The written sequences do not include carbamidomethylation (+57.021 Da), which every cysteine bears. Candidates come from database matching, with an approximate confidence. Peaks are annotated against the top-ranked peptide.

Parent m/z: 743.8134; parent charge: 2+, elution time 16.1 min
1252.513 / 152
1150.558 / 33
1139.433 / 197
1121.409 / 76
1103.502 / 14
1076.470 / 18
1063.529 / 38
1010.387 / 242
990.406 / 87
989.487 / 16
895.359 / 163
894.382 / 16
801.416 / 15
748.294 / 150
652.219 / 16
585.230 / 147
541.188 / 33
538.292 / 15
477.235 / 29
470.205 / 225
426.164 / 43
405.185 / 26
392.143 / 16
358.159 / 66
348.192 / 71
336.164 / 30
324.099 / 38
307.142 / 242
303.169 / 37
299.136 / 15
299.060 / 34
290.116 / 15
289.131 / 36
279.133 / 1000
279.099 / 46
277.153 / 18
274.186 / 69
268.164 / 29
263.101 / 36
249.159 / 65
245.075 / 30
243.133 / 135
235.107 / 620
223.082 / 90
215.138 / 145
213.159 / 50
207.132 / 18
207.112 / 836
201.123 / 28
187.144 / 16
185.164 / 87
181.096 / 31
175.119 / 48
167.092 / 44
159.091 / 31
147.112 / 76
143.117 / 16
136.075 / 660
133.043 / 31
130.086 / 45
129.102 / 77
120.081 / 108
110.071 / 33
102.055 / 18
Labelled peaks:
| m/z | ion |
|---|---|
| 147.112 | y1 |
| 307.142 | y2 |
| 470.205 | y3 |
| 585.230 | y4 |
| 748.294 | y5 |
| 895.359 | y6 |
| 1010.387 | y7 |
| 1139.433 | y8 |
| 1252.513 | y9 |
| 235.107 | b2 |
| 348.192 | b3 |
| 477.235 | b4 |
| 129.102 | y1-H2O |
| 130.086 | y1-NH3 |
| 289.131 | y2-H2O |
| 290.116 | y2-NH3 |
| 1121.409 | y8-H2O |
| 207.112 | a2 |
| 215.138 | internal LE-CO |
| 243.133 | internal LE |
| 245.075 | internal ED |
| 249.159 | internal YL-CO |
| 263.101 | internal DF |
| 277.153 | internal YL |
| 324.099 | internal YC |
| 358.159 | internal LED |
| 392.143 | internal EDF |
| 426.164 | internal DFY |
| 541.188 | internal DFYN[Deamidated] |
| 102.055 | E immonium |
| 120.081 | F immonium |
| 133.043 | C(cam) immonium |
| 136.075 | Y immonium |
Interpretation: AYLEDFYN[Deamidated]YCK (prob. 0.99)
Modifications: deamidation on N8
Molecular formula: C69H91N13O22S
Mass error: +0.0 ppm
Share of listed intensity explained: 70%
Cleavages seen: 9 of 10
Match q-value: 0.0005
Taxon: Dictyostelium discoideum
Order not fixed by the main ion series: A1-Y2

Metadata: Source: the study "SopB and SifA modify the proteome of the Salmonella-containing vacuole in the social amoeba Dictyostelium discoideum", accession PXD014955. The study covers Dictyostelium discoideum and Salmonella enterica subsp. enterica serovar Typhimurium str. 14028S. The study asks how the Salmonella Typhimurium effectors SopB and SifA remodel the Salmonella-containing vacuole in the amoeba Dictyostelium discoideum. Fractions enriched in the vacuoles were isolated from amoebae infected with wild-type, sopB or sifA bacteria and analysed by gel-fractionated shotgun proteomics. Sample details: fraction: gel slice 7. enzyme=trypsin. Acquisition details: instrument Q Exactive, fragmentation HCD.